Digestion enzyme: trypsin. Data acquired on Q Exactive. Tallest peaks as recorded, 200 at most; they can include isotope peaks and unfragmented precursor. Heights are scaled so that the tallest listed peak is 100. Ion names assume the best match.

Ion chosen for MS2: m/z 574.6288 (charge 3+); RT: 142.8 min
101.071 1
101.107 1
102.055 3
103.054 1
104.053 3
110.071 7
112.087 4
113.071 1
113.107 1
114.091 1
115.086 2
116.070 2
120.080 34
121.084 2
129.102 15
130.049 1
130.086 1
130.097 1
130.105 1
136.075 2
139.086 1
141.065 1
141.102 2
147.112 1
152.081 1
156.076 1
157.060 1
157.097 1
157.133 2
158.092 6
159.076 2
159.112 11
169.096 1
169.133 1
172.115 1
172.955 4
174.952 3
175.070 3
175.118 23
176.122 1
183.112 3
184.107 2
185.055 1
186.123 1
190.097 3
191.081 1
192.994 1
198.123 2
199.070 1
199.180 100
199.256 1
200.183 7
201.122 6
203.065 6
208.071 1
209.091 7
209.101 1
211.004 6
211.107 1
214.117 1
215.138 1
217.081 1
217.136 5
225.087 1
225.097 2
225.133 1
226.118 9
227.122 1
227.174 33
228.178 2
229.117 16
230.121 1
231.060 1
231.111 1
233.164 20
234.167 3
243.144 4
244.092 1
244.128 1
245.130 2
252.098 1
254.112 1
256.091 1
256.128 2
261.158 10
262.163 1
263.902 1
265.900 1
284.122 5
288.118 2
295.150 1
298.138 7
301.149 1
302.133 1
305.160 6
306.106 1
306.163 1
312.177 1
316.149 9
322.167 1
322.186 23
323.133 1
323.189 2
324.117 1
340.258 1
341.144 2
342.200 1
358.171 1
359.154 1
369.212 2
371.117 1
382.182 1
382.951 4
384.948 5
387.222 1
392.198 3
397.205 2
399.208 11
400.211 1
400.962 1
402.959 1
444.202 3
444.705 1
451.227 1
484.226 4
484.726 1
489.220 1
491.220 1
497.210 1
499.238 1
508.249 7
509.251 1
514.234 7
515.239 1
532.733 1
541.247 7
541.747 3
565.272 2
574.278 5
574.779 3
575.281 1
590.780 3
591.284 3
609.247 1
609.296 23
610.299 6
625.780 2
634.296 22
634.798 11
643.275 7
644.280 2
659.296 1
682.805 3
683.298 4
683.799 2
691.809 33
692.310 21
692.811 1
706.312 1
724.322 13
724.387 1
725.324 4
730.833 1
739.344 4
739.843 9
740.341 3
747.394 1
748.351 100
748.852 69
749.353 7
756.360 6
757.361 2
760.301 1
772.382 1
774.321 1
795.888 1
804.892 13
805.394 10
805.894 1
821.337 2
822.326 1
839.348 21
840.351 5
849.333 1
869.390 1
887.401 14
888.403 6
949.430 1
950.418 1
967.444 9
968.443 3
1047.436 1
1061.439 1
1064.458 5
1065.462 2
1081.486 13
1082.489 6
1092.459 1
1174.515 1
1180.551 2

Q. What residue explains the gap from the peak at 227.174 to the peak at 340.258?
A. Difference 113.084, in line with leucine or isoleucine (L/I) (residue mass 113.084).

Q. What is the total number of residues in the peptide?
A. 15 amino acid residues.

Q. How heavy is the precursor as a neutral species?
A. It is 1720.865 Da, since (m/z − 1.00728) × 3 gives that value.

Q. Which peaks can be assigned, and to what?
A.
748.351	y13^2
199.180	a2
748.852	y13^2 13C
120.080	immonium F
227.174	b2
691.809	y12^2
322.186	y2
609.296	y5
175.118	y1
634.296	y11^2
692.310	y12^2 13C
839.348	y7
229.117	ID internal
1081.486	y9
724.322	y6
804.892	y14^2
634.798	y11^2 13C
805.394	y14^2 13C
226.118	y3^2
316.149	IDS internal
967.444	y8
739.843	y13-NH3^2
749.353	y13^2 13C2
298.138	IDS-H2O internal
200.183	a2 13C
508.249	y4
541.247	y9^2
158.092	y1-NH3
201.122	ID-CO internal
1082.489	y9 13C
610.299	y5 13C
203.065	DS internal
305.160	y2-NH3
840.351	y7 13C
284.122	DSV-H2O internal
1064.458	y9-NH3
739.344	y13-H2O^2
243.144	NK internal
683.298	y12-NH3^2
484.226	y8^2
725.324	y6 13C
112.087	immonium R-NH3
175.070	DS-CO internal
968.443	y8 13C
590.780	y10^2
591.284	y10^2 13C
682.805	y12-H2O^2
541.747	y9^2 13C
740.341	y13-NH3^2 13C
102.055	immonium E
228.178	b2 13C
288.118	TGE internal
625.780	y11-NH3^2
159.076	TG internal
1180.551	y10
323.189	y2 13C
821.337	y7-H2O
1065.462	y9-NH3 13C
121.084	immonium F 13C
683.799	y12-NH3^2 13C
451.227	y3
509.251	y4 13C
185.055	DS-H2O internal
340.258	b3
342.200	IID internal
302.133	DSV internal
692.811	y12^2 13C2
214.117	VN internal
176.122	y1 13C
231.060	DD internal
244.128	KD internal
532.733	y9-NH3^2
217.081	DT internal
358.171	NKD internal
484.726	y8^2 13C
199.070	DT-H2O internal
950.418	y8-NH3
186.123	VN-CO internal
949.430	y8-H2O
301.149	SVN internal
359.154	KDD internal
141.065	TG-H2O internal
230.121	ID internal 13C
499.238	y13^3
101.107	immonium K
795.888	y14-H2O^2
491.220	y4-NH3
805.894	y14^2 13C2
822.326	y7-NH3
306.163	y2-NH3 13C
706.312	y6-H2O

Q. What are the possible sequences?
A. LIIDSVNKDDTGEFR
Est. probability: 99%